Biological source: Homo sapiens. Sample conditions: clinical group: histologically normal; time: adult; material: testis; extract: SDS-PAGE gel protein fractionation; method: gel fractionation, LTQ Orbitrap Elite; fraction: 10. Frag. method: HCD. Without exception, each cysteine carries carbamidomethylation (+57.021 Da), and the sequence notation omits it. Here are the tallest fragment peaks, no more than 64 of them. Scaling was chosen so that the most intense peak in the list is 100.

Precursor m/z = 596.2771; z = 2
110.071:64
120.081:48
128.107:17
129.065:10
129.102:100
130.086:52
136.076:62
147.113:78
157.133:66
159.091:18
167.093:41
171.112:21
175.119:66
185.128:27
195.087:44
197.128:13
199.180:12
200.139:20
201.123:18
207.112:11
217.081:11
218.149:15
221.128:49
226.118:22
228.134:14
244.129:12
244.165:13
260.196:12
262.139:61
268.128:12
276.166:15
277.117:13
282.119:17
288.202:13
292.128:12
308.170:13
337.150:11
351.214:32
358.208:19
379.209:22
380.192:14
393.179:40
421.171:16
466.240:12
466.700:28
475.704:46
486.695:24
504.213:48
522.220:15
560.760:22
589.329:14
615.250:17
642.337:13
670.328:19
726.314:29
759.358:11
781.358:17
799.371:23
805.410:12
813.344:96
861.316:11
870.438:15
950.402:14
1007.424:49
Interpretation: ALGHSGFEMDK (secure, 99%)
Elemental formula: C51H78N14O17S | Precursor mass error: +0.5 ppm | Backbone bonds with an ion: 9 of 10 | Taxon: Homo sapiens | Neutral mass: 1190.540 Da
Labelled peaks: y1-18 at 129.102 | y7 at 813.344 | y1 at 147.113 | a2 at 157.133 | immonium H at 110.071 | y2 at 262.139 | y1-17 at 130.086 | y9 at 1007.424 | y9^2 at 504.213 | immonium F at 120.081 | y8^2 at 475.704 | internal GH at 195.087 | internal GH-28 at 167.093 | y3 at 393.179 | a4 at 351.214 | y6 at 726.314 | y8-18^2 at 466.700 | b2 at 185.128 | b8 at 799.371 | b4 at 379.209 | y10^2 at 560.760 | internal LG at 171.112 | b7 at 670.328 | internal GHS at 282.119 | b8-18 at 781.358 | internal SGFE at 421.171 | y4 at 522.220 | y8 at 950.402 | internal LGH at 308.170 | internal FE at 277.117 | a7 at 642.337 | y2-18 at 244.129 | b5 at 466.240 | internal SGF at 292.128